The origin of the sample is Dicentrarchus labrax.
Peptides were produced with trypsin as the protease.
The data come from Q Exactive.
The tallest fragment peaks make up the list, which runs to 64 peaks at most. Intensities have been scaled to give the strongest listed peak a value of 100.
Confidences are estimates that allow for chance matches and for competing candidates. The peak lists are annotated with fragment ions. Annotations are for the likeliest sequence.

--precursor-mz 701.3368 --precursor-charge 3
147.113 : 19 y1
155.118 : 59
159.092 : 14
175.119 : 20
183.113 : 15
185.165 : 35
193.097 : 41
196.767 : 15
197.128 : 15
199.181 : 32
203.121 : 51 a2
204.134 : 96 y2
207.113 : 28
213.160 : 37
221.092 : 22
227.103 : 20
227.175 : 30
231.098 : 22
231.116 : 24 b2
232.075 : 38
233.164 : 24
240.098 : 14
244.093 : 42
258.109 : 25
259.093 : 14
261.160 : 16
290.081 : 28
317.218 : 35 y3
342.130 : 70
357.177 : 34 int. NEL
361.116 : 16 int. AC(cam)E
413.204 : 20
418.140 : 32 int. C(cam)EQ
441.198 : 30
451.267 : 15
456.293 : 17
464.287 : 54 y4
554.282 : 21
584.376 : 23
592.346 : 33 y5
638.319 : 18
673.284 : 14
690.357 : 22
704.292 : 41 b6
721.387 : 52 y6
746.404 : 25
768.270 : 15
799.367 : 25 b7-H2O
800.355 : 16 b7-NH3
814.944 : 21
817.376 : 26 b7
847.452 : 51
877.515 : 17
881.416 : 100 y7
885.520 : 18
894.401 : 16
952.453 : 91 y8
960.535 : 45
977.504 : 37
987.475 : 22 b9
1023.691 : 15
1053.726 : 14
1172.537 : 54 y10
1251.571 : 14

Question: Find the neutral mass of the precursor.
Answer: The value is 2100.989 Da, the product of (m/z − 1.00728) and 3.

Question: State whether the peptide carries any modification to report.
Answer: Yes, it bears carbamidomethylation on C12.

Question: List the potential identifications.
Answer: VMTENELLGYAC(cam)EQFLGK
Match probability: 99%

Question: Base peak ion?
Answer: The peak at m/z 881.416 is assigned to y7, which represents the last 7 residues (CEQFLGK), charge 1+.